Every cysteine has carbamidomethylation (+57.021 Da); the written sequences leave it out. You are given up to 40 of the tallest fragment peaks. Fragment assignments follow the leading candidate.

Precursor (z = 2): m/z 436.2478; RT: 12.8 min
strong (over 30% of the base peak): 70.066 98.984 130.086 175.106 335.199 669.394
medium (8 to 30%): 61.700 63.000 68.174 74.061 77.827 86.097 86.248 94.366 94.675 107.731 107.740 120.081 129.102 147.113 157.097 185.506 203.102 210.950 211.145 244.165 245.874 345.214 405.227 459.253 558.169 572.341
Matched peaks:
- 147.113: y1
- 244.165: y2
- 345.214: y3
- 459.253: y4
- 572.341: y5
- 669.394: y6
- 335.199: y6++
- 203.102: b2
- 129.102: y1-H2O
- 130.086: y1-NH3
- 74.061: a1
- 175.106: a2
- 211.145: int PL
- 70.066: immonium P
- 86.097: immonium L/I
Best candidate: TTPLNTPK (firm)
Mods: none
Monoisotopic mass: 870.4811 Da
Precursor mass error: -0.0 ppm
Explained intensity: 70%
Cleavages seen: 6 of 7
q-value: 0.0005
Source protein: 60S ribosomal protein L36 (ASPBRDRAFT_128102, A0A1L9UI65)
Residues: 18-25
Taxon: Aspergillus brasiliensis
Observed mass: 870.481 Da

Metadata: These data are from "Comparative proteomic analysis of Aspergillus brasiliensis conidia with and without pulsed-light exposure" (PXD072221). Sample source (organism): Aspergillus brasiliensis CBS 101740. Conditions of this sample: strain: CBS 101740; material: conidia; treatment: pulsed light; dose: 1.24 J/cm2. Proteolysis was carried out with trypsin. Instrument = Q Exactive HF.